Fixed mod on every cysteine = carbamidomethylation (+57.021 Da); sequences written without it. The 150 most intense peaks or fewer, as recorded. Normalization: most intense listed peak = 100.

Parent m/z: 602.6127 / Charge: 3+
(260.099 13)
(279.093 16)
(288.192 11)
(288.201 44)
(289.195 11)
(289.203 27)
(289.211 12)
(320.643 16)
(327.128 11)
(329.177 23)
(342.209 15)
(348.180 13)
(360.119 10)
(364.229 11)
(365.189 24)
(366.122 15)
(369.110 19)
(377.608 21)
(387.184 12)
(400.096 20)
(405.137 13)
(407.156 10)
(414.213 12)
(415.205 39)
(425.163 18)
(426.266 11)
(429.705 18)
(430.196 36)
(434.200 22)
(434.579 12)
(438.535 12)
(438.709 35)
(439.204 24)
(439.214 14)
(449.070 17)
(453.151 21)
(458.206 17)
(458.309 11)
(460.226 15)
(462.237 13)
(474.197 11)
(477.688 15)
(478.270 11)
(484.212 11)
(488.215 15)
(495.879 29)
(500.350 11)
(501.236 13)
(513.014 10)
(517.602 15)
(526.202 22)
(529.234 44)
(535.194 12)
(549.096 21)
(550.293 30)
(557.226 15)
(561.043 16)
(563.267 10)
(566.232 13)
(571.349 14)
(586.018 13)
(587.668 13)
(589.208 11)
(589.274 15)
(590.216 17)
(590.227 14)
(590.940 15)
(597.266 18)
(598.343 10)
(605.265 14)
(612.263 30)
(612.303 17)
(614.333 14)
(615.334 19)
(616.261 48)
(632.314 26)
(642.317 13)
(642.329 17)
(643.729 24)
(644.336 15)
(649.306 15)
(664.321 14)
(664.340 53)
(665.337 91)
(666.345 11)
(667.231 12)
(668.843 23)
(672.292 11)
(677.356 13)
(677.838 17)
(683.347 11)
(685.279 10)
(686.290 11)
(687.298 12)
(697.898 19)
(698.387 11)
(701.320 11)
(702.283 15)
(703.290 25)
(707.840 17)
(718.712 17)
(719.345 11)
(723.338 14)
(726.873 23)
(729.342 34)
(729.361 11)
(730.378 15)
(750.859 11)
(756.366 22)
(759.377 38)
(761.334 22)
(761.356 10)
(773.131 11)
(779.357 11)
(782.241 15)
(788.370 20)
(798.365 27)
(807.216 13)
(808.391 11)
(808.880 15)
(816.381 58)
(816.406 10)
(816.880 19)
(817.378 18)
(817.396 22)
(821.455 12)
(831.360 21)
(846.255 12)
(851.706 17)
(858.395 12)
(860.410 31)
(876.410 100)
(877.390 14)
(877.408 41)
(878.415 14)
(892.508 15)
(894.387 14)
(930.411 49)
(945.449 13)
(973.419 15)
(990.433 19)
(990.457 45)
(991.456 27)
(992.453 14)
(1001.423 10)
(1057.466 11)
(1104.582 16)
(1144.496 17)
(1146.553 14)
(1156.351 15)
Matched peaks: 288.201 (y_2), 550.293 (y_4), 664.340 (y_5), 779.357 (y_6), 876.410 (y_7), 438.709 (y_7^2), 990.457 (y_8), 453.151 (b_4), 703.290 (b_6), 816.381 (b_7), 930.411 (b_8), 761.356 (y_6-H2O), 858.395 (y_7-H2O), 429.705 (y_7-H2O^2), 430.196 (y_7-NH3^2), 973.419 (y_8-NH3), 685.279 (b_6-H2O), 798.365 (b_7-H2O), 425.163 (a_4), 327.128 (int NPD), 364.229 (int LHL), 365.189 (int HLN), 414.213 (int YLH), 474.197 (int PDNF), 478.270 (int LHLN), 529.234 (int DYLH), 439.214 (y_7^2 M+1), 817.378 (b_7 M+1), 877.408 (y_7 M+1), 878.415 (y_7 M+2), 991.456 (y_8 M+1), 992.453 (y_8 M+2)
Plausible peptides:
1. SSDYLHLNPDNFDIR - 90%
Elemental formula: C79H116N22O27 | Calculated monoisotopic mass: 1804.8380 Da | Cleavages seen: 8 of 14 | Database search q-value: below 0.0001 | Neutral mass: 1804.816 Da | Termini: one end was not made by the enzyme

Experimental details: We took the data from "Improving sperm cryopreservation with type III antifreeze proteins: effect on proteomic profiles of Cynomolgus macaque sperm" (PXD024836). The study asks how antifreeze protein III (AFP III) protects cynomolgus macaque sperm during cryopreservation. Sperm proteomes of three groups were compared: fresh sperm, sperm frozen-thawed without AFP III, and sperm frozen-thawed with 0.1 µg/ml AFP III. Sample conditions: organism: Macaca fascicularis; material: sperm. The proteins had been digested by trypsin. Spectra from timsTOF Pro.